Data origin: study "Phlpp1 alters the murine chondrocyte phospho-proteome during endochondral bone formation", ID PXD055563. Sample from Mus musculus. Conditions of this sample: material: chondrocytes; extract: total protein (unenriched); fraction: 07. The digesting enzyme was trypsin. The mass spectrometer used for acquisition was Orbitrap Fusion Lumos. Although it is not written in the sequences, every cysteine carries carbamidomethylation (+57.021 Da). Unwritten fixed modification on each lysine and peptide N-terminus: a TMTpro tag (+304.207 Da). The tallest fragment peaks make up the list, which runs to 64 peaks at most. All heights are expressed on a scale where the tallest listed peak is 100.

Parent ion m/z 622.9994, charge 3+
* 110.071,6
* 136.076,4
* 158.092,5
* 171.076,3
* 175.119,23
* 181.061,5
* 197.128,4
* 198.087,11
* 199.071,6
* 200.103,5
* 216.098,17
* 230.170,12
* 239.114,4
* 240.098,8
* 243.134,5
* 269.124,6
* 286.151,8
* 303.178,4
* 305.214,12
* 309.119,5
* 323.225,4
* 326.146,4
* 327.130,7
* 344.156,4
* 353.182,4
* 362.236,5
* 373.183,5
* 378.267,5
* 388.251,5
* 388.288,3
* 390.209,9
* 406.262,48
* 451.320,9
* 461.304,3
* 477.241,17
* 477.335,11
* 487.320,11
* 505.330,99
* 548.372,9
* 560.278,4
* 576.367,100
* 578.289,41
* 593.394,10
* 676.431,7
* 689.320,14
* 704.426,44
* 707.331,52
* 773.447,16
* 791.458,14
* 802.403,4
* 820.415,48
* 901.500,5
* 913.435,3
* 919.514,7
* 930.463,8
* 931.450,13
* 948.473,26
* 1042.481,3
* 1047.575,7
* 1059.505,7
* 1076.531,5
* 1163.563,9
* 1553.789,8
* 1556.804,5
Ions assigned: 175.12 y1, 303.18 y2, 390.21 y3, 477.24 y4, 578.29 y5, 707.33 y6, 820.42 y7, 948.47 y8, 1076.53 y9, 1163.56 y10, 406.26 b1, 505.33 b2, 576.37 b3, 704.43 b4, 791.46 b5, 919.51 b6, 1047.58 b7, 158.09 y1-17, 286.15 y2-17, 373.18 y3-17, 560.28 y5-18, 689.32 y6-18, 802.40 y7-18, 930.46 y8-18, 931.45 y8-17, 1059.51 y9-17, 487.32 b2-18, 773.45 b5-18, 901.50 b6-18, 378.27 a1, 477.34 a2, 548.37 a3, 676.43 a4, 198.09 internal QS-18, 200.10 internal AQ, 216.10 internal QS, 243.13 internal LE, 326.15 internal QSQ-18, 344.16 internal QSQ, 305.21 cleaved tag
Hits:
  TVAQSQQLETSSQR, 99%
Mods: only the fixed ones | Precursor error: -0.2 ppm | Protein match: Replication factor C subunit 3 (Rfc3, Q8R323) | Species: Mus musculus | Measured neutral mass: 1865.976 Da